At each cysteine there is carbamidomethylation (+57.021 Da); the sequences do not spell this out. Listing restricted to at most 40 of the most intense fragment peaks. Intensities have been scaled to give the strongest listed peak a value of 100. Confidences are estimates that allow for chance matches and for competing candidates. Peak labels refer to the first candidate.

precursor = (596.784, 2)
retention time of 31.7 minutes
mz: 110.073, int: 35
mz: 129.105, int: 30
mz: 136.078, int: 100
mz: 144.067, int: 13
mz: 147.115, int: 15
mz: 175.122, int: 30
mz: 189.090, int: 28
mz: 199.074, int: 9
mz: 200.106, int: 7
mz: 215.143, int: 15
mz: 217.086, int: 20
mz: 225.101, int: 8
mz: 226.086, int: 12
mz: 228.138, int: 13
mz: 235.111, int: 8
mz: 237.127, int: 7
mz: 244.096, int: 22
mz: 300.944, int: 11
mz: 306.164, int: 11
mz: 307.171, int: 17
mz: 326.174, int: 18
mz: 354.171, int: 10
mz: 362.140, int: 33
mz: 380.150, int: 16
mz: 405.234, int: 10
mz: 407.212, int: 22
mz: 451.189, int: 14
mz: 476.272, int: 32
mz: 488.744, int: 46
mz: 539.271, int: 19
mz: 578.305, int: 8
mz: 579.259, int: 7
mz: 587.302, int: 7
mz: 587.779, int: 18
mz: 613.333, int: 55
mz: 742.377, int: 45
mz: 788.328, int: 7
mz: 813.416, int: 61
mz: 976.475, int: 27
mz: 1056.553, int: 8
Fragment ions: y1+ at 175.122; y2+ at 306.164; y3+ at 405.234; y4+ at 476.272; y5+ at 613.333; y5++ at 307.171; y6+ at 742.377; y7+ at 813.416; y7++ at 407.212; y8+ at 976.475; y8++ at 488.744; y9++ at 539.271; b2+ at 217.086; b3+ at 380.150; b4+ at 451.189; b7+ at 788.328; b2-H2O+ at 199.074; b3-H2O+ at 362.140; a2+ at 189.090; parent-H2O++ at 587.779; YA internal at 235.111; immonium H at 110.073; immonium Y at 136.078
Top candidate: DTYAEHAVMR 99%
Mods: none | Molecular formula: C50H77N15O17S | Intensity explained: 76%

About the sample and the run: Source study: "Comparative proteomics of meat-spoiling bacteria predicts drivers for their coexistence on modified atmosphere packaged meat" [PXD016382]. The proteins underwent trypsin digestion. Instrument and fragmentation method: Q Exactive HF-X, HCD.